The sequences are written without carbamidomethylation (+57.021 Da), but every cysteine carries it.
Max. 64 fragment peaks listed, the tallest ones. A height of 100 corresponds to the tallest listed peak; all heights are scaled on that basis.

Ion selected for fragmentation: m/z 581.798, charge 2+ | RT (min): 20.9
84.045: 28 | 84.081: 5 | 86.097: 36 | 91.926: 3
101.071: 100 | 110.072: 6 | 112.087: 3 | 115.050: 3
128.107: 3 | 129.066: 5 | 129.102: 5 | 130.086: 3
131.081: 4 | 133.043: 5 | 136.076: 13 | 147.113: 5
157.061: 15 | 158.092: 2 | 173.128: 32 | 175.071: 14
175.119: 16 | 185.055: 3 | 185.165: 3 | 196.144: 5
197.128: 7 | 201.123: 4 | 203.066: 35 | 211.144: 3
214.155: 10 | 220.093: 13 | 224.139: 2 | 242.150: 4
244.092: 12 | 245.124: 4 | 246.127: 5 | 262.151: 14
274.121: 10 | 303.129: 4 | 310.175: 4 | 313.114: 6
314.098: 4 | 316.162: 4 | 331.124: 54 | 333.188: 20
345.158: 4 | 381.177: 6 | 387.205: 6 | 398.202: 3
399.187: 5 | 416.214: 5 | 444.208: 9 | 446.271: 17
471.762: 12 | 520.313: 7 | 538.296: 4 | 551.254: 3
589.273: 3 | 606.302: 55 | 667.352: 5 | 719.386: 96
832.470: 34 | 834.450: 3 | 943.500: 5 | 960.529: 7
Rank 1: SDQILCIASR (99%)
Modified residues: only the fixed ones
Explained intensity: 78%
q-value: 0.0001
Taxon: Coprothermobacter proteolyticus
Measured neutral mass: 1161.581 Da
Matched peaks:
  175.119 y1
  262.151 y2
  333.188 y3
  446.271 y4
  606.302 y5
  719.386 y6
  832.470 y7
  960.529 y8
  203.066 b2
  331.124 b3
  444.208 b4
  158.092 y1-17
  245.124 y2-17
  316.162 y3-17
  589.273 y5-17
  943.500 y8-17
  471.762 y8-18^2
  185.055 b2-18
  313.114 b3-18
  314.098 b3-17
  175.071 a2
  303.129 a3
  416.214 a4
  214.155 internal QI-28
  242.150 internal QI
  244.092 internal DQ
  246.127 internal LC-28
  274.121 internal LC
  345.158 internal CIA
  387.205 internal ILC
  84.045 immonium Q-17
  86.097 immonium L/I
  101.071 immonium Q
  112.087 immonium R-17
  133.043 immonium C(cam)

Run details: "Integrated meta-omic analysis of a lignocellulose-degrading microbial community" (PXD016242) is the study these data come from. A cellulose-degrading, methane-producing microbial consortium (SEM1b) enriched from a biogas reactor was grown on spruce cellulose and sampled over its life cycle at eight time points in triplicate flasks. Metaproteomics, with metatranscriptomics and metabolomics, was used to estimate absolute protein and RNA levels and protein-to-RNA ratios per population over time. Sample details: organism: SEM1b microbial consortium (Ruminiclostridium thermocellum, Coprothermobacter proteolyticus, Methanothermobacter thermautotrophicus and others); material: cells from culture; medium: spruce cellulose medium; time: 13 h. The peptides result from digestion with trypsin. The fragmentation method was HCD, and the measurements were made on Q Exactive.